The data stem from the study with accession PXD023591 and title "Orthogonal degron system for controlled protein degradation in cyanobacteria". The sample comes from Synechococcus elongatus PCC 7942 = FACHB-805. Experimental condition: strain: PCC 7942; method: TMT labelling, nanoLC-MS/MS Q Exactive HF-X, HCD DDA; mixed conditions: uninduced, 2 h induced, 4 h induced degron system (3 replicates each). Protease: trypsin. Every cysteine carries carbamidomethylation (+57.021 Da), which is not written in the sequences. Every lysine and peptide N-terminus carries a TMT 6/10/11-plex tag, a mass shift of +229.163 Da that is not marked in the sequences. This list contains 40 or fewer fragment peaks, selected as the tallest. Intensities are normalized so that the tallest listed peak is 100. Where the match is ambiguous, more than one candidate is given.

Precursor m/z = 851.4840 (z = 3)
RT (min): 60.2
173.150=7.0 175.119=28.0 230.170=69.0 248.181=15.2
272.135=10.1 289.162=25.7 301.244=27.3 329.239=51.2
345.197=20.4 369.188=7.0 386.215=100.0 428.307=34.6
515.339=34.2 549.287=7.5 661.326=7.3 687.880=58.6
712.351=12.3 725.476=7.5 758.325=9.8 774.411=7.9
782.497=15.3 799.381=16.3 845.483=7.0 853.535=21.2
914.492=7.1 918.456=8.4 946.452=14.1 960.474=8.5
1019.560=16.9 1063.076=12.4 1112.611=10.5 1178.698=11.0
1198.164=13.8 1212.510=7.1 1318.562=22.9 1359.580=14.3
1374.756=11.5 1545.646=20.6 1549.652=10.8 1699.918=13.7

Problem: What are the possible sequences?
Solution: {"VVSPLGAPLDGKGEIAATENR": 0.99}

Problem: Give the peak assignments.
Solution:
175.119,y1
230.170,intact tag
272.135,y2-NH3
289.162,y2
301.244,a1
329.239,b1
428.307,b2
515.339,b3
661.326,y6
687.880,y11++
725.476,b5
774.411,y7
782.497,b6
845.483,p-H2O+++
853.535,b7
914.492,y16++
960.474,y9
1019.560,y18++
1063.076,y19++
1112.611,y20++
1178.698,b10
1374.756,y11
1699.918,y14
Probably mixed in: DFGYSFPCDGPGR [z=2] - y4 386.215, b3 549.287, b4 712.351, y7 758.325, b5 799.381, b6 946.452, y11 1212.510, b9 1318.562, y12 1359.580